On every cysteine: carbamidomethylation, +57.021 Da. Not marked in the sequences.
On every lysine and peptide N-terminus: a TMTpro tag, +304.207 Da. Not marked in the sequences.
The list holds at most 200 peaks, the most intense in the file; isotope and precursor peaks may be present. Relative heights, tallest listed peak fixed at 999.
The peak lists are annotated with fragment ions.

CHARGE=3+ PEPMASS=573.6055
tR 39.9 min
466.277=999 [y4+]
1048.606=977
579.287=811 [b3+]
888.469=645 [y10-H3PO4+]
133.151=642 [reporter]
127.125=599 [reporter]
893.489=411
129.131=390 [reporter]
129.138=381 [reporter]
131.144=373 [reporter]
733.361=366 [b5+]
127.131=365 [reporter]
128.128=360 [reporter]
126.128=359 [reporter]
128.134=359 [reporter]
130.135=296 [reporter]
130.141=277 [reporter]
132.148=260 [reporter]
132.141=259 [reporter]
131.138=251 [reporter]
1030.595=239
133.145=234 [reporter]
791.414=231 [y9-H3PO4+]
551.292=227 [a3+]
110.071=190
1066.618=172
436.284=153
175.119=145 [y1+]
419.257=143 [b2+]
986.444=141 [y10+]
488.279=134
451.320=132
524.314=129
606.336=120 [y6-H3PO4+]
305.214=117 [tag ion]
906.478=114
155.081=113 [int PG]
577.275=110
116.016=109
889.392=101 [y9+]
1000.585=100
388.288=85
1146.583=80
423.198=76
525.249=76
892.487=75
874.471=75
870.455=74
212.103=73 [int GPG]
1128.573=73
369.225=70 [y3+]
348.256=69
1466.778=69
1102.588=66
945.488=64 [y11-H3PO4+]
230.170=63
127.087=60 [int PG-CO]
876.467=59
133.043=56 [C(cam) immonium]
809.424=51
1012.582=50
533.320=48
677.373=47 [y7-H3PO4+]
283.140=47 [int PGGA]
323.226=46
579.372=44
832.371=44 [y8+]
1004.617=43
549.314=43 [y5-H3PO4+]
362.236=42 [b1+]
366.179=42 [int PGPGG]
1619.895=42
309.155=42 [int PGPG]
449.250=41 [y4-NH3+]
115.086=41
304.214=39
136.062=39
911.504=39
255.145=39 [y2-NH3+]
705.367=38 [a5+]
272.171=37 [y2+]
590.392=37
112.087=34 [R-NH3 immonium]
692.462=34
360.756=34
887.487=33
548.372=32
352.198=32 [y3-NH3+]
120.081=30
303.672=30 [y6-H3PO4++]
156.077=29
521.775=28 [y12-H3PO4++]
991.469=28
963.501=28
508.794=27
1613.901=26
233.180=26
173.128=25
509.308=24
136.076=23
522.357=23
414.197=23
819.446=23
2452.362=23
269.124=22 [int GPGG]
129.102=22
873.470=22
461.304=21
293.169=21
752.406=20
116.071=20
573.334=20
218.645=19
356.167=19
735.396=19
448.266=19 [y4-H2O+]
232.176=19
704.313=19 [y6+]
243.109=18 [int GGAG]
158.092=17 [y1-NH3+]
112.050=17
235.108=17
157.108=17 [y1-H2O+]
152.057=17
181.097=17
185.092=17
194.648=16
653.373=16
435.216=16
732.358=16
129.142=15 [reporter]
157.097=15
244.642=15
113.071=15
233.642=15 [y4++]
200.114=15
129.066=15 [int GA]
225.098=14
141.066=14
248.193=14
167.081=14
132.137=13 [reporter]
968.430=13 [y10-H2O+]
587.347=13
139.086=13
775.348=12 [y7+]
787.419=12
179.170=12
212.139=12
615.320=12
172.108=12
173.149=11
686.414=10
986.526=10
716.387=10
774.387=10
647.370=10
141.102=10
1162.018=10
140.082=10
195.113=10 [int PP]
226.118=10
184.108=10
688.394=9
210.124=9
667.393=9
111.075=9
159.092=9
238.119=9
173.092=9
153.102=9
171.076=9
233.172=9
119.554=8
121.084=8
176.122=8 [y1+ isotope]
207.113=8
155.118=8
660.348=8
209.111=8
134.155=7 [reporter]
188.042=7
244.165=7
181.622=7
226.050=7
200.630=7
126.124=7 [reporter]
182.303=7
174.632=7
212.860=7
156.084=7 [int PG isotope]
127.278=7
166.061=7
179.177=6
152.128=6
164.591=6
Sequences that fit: {"GGCPGPGGAGT[+79.9663]PPPR": "99%"}
Modifications: phosphorylation on T11 | Calculated monoisotopic mass: 1717.7932 Da | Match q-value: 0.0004 | Source protein: Phosphatidate cytidylyltransferase 1 (Cds1, O35052) | Residues: 8-22 | Observed mass: 1717.795 Da | Order taken from the database: P4-G5, G10-T11

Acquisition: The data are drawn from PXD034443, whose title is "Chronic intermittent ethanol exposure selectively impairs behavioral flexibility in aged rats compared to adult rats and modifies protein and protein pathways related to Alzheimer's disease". The sample was prepared from Rattus norvegicus. Proteolysis: trypsin. Acquisition was done on Q Exactive HF.